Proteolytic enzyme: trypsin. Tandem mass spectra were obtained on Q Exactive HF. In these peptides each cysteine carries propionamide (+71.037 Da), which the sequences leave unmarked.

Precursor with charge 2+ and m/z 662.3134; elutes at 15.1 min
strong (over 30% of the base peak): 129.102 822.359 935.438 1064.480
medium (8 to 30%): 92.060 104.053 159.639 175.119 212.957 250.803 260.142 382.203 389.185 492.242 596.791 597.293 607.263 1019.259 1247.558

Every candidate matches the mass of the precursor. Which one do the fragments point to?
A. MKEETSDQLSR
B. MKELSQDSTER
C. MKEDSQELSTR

Chosen: B (MKELSQDSTER).

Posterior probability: 99%
Marked peaks: 104.053 is imm. M | 175.119 is y1 | 260.142 is b2 | 389.185 is b3 | 492.242 is y4 | 596.791 is y10++ | 597.293 is y10++ isotope | 607.263 is y5 | 822.359 is y7 | 935.438 is y8 | 1064.480 is y9